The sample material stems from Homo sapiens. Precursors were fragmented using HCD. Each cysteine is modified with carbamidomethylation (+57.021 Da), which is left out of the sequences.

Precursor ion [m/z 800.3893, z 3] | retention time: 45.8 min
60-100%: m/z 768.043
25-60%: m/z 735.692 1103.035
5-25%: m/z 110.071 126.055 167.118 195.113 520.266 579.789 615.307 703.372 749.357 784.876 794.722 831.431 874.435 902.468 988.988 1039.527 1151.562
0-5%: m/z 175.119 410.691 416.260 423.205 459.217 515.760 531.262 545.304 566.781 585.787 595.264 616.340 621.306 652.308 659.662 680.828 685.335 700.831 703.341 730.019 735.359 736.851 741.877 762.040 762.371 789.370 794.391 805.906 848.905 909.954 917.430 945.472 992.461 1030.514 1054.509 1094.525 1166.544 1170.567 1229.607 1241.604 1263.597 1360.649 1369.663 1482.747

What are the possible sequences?
PPPMSAAHQLQAMHAQSAELQR [0.90]

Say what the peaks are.
110.071 immonium H
167.118 a2
175.119 y1
195.113 b2
416.260 y3
423.205 b4
459.217 b9++
515.760 b10++
520.266 y9++
545.304 y4
579.789 b11++
585.787 y10++
595.264 internal-PMSAAH
615.307 b12++
616.340 y5
621.306 y11++
652.308 b7
680.828 b13++
685.335 y12++
703.341 y19+++
703.372 y6
735.692 y20+++
741.877 y13++
749.357 b14++
768.043 y21+++
784.876 b15++
789.370 b8
794.391 precursor-H2O+++
794.722 precursor-NH3+++
805.906 y14++
831.431 y7
848.905 b16++
874.435 y15++
902.468 y8
909.954 y16++
917.430 b9
945.472 y17++
988.988 y18++
992.461 b19++
1030.514 b10
1039.527 y9
1054.509 y19++
1094.525 y20-NH3++
1103.035 y20++
1151.562 y21++
1170.567 y10
1229.607 b12
1241.604 y11
1360.649 b13
1369.663 y12
1482.747 y13